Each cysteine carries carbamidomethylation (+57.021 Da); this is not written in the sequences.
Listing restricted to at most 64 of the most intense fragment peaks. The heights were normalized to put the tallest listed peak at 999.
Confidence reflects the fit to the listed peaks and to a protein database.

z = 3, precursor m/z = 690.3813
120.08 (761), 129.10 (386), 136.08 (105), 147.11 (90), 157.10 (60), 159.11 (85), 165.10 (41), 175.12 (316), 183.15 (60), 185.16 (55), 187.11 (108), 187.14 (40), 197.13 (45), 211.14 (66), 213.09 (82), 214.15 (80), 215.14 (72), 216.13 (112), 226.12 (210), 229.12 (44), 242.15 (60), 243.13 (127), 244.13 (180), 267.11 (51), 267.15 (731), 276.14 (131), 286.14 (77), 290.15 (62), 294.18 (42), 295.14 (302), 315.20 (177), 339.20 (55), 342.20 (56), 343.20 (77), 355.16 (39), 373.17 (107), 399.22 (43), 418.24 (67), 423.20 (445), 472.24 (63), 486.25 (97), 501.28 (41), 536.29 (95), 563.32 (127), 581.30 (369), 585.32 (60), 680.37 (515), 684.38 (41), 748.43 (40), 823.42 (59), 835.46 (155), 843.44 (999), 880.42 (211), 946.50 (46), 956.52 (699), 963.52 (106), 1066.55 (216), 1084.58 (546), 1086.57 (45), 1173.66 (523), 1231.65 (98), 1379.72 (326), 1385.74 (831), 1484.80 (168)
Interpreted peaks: {"y1": 147.11, "y2": 294.18, "y5": 563.32, "y7": 748.43, "y8": 835.46, "y8^2": 418.24, "y9": 963.52, "y11": 1173.66, "y13": 1385.74, "y14": 1484.80, "b2": 187.11, "b3": 244.13, "b4": 343.20, "b5": 472.24, "b6": 585.32, "y1-H2O": 129.10, "y9-NH3": 946.50, "b3-H2O": 226.12, "a2": 159.11, "a3": 216.13, "a4": 315.20, "precursor-H2O^3": 684.38, "int. GVE": 286.14, "int. PIQ": 339.20, "int. VEI": 342.20, "int. SGVE": 373.17, "int. GVEI": 399.22, "imm. F": 120.08}
Proposed sequence: VSGVEIVPDPIQSGKPATFK
Certainty: 99%
PTMs: none
Monoisotopic mass: 2068.1205 Da
Precursor error: +0.8 ppm
Explained intensity: 40%
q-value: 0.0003
Precursor neutral mass: 2068.122 Da
Order not fixed by the main ion series: V1-S2, P8-D9, P10-I11, G14-K15, P16-T18

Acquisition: Sampled organism(s): Brachypodium distachyon. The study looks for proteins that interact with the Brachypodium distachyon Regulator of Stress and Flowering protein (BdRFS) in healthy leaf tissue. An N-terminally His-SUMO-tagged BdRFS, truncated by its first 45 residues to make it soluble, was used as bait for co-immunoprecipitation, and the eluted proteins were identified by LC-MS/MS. The sample: material: leaf; health: healthy; extract: co-immunoprecipitation eluate, in-gel trypsin digest. Digestion protease: trypsin. The measurements were made on Q Exactive HF. The peak lists were processed by MaxQuant, which moves fragments of known charge to their 1+ m/z.